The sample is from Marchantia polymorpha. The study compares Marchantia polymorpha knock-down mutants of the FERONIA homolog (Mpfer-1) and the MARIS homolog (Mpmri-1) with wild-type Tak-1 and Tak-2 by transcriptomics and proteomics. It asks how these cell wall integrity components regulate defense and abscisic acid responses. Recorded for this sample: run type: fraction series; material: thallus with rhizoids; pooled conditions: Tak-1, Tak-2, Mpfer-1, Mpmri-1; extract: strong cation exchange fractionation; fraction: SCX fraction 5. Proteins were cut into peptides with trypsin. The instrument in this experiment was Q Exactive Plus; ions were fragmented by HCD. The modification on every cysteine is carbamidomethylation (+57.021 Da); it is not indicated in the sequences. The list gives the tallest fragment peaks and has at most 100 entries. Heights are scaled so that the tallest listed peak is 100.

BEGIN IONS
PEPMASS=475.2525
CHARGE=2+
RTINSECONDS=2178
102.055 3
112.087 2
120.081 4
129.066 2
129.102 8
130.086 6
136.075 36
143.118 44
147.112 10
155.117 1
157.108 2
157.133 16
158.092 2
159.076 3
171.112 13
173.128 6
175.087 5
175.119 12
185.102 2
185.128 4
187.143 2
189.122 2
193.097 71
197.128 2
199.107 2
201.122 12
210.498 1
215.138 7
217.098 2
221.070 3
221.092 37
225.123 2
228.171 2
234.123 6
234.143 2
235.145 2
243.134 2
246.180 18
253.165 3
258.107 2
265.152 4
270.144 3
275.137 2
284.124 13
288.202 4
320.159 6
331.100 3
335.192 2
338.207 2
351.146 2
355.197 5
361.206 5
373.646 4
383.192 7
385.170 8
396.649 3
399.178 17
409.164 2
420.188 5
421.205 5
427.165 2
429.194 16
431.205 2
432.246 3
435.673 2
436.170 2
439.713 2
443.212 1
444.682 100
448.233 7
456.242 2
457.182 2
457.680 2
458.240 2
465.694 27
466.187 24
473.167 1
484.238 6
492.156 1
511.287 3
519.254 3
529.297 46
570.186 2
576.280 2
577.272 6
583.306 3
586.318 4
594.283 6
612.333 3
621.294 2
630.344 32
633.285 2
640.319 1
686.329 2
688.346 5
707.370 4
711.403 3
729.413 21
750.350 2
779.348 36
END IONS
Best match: GYVTPADVK
How sure: 0.99
Alternative assignments: none
Mods: none
Calculated mass: 948.4916 Da
Backbone bonds with an ion: 7 of 8
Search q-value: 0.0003
Protein: EF-hand domain-containing protein (AXG93_2953s1030, A0A176WMY0)
Position in protein: 39-47
Neutral mass: 948.490 Da
Fragment matches:
129.102  y1-H2O+
130.086  y1-NH3+
136.075  Y immonium
147.112  y1+
193.097  a2+
221.092  b2+
228.171  y2-H2O+
246.180  y2+
265.152  y5++
270.144  int(TPA)
284.124  int(PAD)
320.159  b3+
361.206  y3+
383.192  int(PADV)
385.170  int(TPAD)
421.205  b4+
432.246  y4+
511.287  y5-H2O+
529.297  y5+
612.333  y6-H2O+
630.344  y6+
711.403  y7-H2O+
729.413  y7+